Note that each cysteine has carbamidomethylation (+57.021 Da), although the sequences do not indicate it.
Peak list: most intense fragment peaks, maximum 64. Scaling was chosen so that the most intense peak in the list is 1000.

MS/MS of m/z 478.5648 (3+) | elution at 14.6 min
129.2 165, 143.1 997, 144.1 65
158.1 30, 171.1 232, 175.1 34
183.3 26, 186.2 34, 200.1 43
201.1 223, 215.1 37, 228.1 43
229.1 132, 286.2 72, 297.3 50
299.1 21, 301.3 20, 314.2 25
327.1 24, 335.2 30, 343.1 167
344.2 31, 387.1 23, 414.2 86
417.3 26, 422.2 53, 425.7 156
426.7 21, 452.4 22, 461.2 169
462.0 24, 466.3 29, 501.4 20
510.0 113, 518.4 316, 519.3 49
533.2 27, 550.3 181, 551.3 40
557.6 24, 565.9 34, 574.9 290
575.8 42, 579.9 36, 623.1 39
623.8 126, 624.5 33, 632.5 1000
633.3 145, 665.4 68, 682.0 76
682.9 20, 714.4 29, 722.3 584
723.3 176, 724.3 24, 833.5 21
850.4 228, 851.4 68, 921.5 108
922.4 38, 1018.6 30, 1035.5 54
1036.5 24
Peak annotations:
y11²⁺: 632.5
a2: 143.1
y6: 722.3
y9²⁺: 518.4
y10²⁺: 574.9
b2: 171.1
y7: 850.4
y4: 550.3
y6 iso1: 723.3
y8²⁺: 461.2
y7²⁺: 425.7
y8: 921.5
y12²⁺: 682.0
b3: 286.2
y5: 665.4
y7 iso1: 851.4
y9: 1035.5
y3: 422.2
y4 iso1: 551.3
y8 iso1: 922.4
y1: 175.1
y1-NH3: 158.1
y2: 335.2
y4-NH3: 533.2
y9 iso1: 1036.5
Assignment: AVDLNAKGDQSCR
ID confidence: 99%
Other possibilities: none
PTMs: only the fixed ones
Molecular formula: C56H96N20O22S
Calculated monoisotopic mass: 1432.6729 Da
Backbone bonds with an ion: 12 of 12
Precursor neutral mass: 1432.673 Da
Order taken from the database: none

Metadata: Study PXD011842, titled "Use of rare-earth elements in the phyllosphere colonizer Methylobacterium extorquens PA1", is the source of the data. Biological source: Methylorubrum extorquens PA1. The sample: strain: PA1; material: bacterial cells; setting: in planta (Arabidopsis thaliana phyllosphere). Protein cleavage by trypsin. The instrument was Orbitrap Fusion, and the fragmentation method was HCD. The fragment scans are low resolution (about ±0.5 m/z).